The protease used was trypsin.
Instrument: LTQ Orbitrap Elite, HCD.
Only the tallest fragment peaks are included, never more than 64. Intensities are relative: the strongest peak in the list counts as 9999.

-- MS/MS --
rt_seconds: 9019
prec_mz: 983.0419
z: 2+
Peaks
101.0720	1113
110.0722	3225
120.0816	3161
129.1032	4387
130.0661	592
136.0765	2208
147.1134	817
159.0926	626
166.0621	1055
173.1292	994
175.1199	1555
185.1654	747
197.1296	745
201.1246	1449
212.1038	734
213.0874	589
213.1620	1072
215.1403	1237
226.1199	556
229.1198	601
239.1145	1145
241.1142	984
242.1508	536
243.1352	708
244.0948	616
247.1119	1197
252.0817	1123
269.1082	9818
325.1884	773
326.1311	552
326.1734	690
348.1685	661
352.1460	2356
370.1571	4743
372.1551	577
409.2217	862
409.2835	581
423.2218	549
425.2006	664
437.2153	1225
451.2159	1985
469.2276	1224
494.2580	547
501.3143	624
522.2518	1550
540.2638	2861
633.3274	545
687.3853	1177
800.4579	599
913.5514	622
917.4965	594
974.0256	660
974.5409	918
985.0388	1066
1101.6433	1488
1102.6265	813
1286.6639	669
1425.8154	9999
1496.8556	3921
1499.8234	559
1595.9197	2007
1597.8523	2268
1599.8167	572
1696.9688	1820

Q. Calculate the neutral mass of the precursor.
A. 1964.069 Da, where the mass equals 2 times (m/z − 1.00728).

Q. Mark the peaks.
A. y1 +R at 175.1199, y5 at 501.3143, y7 +GE at 687.3853, y8 +I at 800.4579, y9 +L at 913.5514, y11 +ST at 1101.6433, y14 +PNL at 1425.8154, y15 +A at 1496.8556, y16 +V at 1595.9197, y17 +T at 1696.9688, b2 +MH at 269.1082, b3 +T at 370.1571, b4 +V at 469.2276, b5 +A at 540.2638, b3-H2O at 352.1460, b4-H2O at 451.2159, b5-H2O at 522.2518, a2 at 241.1142, precursor-H2O 2+ at 974.0256, int(TV-CO) at 173.1292, int(TL-H2O) at 197.1296, int(TV) at 201.1246, int(PN) at 212.1038, int(TL) at 215.1403, int(EV) at 229.1198, int(HT) at 239.1145, int(PNL) at 325.1884, int(HTVA) at 409.2217, immonium H at 110.0722

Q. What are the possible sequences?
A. MHTVAPNLSTLIGEVVGAR
P(correct): 99%